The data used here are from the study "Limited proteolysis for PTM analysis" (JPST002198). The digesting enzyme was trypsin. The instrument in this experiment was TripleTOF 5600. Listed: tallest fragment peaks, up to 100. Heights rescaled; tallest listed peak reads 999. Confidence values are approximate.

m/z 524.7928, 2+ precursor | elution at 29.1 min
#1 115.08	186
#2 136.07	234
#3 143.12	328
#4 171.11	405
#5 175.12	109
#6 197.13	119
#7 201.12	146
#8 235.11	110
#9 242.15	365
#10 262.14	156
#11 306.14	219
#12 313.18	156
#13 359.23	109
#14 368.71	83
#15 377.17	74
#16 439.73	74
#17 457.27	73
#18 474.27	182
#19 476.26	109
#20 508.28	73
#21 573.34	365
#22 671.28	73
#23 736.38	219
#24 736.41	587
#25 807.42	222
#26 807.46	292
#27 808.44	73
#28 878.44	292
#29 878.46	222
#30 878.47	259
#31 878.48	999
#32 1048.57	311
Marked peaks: y(1) = 175.12, y(3) = 359.23, y(4) = 474.27, y(5) = 573.34, y(6) = 736.41, y(6)++ = 368.71, y(7) = 807.46, y(8) = 878.47, b(2) = 171.11, b(3) = 242.15, b(4) = 313.18, b(5) = 476.26, a(2) = 143.12, int AY = 235.11, imm(Y) = 136.07
Potential peptides: {"AVAAYVDIAR": "high"}
PTMs: none
Chemical formula: C47H77N13O14
Theoretical neutral mass: 1047.5713 Da
Precursor error: -0.2 ppm
Explained intensity: 51%
Bond coverage: 7 of 9
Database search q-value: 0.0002
Protein: Protein tas (tas, P0A9T4)
Position in protein: 273-282
Organism: Escherichia coli
Order not fixed by the main ion series: A1-V2, I8-A9